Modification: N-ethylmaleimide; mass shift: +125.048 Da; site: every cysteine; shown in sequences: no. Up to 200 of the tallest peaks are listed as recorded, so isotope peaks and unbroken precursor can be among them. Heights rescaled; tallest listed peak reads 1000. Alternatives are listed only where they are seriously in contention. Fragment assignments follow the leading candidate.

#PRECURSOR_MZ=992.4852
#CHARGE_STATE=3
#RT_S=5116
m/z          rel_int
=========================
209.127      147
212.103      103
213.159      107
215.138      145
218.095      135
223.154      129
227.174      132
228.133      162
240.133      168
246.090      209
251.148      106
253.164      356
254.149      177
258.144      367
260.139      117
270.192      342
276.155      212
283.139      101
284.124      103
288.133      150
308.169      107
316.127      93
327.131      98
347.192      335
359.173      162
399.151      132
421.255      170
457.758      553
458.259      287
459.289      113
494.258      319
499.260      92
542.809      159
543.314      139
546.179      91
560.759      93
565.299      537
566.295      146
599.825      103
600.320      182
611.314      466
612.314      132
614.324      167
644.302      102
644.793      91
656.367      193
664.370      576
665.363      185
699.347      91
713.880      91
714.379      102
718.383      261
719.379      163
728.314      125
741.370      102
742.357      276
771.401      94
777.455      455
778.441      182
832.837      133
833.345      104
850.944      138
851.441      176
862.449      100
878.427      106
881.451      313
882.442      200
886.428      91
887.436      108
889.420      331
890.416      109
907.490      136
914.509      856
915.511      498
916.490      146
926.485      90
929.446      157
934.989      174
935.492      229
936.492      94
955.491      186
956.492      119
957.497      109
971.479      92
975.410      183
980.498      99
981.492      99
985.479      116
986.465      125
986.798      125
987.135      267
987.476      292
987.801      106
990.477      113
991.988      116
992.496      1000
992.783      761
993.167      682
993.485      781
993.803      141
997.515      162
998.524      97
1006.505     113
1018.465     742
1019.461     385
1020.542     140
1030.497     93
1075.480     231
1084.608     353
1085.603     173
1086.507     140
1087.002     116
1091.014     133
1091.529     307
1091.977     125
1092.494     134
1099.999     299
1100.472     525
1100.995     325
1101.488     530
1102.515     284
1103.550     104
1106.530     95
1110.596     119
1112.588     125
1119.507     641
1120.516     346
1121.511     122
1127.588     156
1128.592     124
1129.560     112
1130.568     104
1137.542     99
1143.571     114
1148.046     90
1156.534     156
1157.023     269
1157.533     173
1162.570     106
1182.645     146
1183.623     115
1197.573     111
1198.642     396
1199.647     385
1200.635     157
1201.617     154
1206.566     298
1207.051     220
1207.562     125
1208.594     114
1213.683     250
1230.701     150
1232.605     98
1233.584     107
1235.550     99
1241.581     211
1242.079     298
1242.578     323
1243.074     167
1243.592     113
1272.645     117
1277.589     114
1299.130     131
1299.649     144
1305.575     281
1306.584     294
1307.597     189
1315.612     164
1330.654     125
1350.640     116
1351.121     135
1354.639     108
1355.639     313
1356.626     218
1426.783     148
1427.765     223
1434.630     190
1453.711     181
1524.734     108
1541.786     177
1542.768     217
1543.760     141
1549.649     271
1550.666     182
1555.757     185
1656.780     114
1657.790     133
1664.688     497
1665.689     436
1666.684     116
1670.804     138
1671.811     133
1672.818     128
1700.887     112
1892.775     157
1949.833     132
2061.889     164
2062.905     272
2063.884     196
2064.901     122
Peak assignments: 276.155 = y2 +EK, 347.192 = y3 +A, 494.258 = y4 +F, 565.299 = y5 +A, 664.370 = y6 +V, 777.455 = y7 +I, 914.509 = y8 +H, 457.758 = y8++, 1084.608 = y10 +GI, 542.809 = y10++, 1198.642 = y11 +N, 599.825 = y11++, 656.367 = y12++ +L, 1426.783 = y13 +D, 713.880 = y13++, 1541.786 = y14 +D, 771.401 = y14++, 1670.804 = y15 +E, 270.192 = b2 +LR, 611.314 = b5 +PED, 742.357 = b6 +M, 889.420 = b7 +F, 1018.465 = b8 +E, 1119.507 = b9 +T, 1305.575 = b10 +W, 1434.630 = b11 +E, 1549.649 = b12 +D, 1664.688 = b13 +D, 832.837 = b13++, 2061.889 = b17, 1099.999 = b18++ +H, 1156.534 = b19++ +I, 1241.581 = b21++ +VA, 1350.640 = b23++ +FA, 258.144 = y2-H2O, 253.164 = b2-NH3, 240.133 = b4-NH3++, 1101.488 = b9-H2O, 644.302 = b10-H2O++, 644.793 = b10-NH3++, 1197.573 = b20-NH3++, 1232.605 = b21-H2O++, 1306.584 = b22-NH3++, 1277.589 = a10, 986.465 = precursor-H2O+++, 213.159 = internal IV, 223.154 = internal IH-CO, 228.133 = internal LN, 251.148 = internal IH, 260.139 = internal TW-CO, 288.133 = internal TW, 308.169 = internal GIH, 316.127 = internal WE, 421.255 = internal GIHI, 546.179 = internal WEDD, 458.259 = y8++ M+1, 543.314 = y10++ M+1, 612.314 = b5 M+1, 714.379 = y13++ M+1, 833.345 = b13++ M+1, 890.416 = b7 M+1, 915.511 = y8 M+1, 986.798 = precursor-H2O+++ M+1, 987.135 = precursor-H2O+++ M+2, 987.476 = precursor-H2O+++ M+3, 1019.461 = b8 M+1, 1085.603 = y10 M+1, 1120.516 = b9 M+1, 1121.511 = b9 M+2, 1199.647 = y11 M+1, 1242.079 = b21++ M+1, 1242.578 = b21++ M+2, 1243.074 = b21++ M+3, 1665.689 = b13 M+1, 1666.684 = b13 M+2, 1671.811 = y15 M+1, 1672.818 = y15 M+2, 2062.905 = b17 M+1
Top hit: LRPEDMFETWEDDLNGIHIVAFAEK (0.90)
Mods: none | Molecular formula: C134H199N33O42S | Monoisotopic mass: 2974.4171 Da | Precursor mass error: +5.6 ppm | Share of listed intensity explained: 48% | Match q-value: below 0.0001 | Protein: Calsequestrin-2 (Casq2, P51868) | Location: 252-276 | Taxon: Rattus norvegicus | Precursor neutral mass: 2974.434 Da | Stretches of unproven order: L1-R2, P3-D5, G16-I17, E24-K25

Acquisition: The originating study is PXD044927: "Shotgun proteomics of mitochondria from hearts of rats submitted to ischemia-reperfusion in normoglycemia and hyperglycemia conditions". The sample was prepared from Rattus norvegicus. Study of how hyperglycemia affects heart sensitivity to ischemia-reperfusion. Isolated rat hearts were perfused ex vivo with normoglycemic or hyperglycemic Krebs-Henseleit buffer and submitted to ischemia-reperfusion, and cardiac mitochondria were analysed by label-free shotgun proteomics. The proteins were cleaved with trypsin. Measurements were performed with Q Exactive HF as the instrument.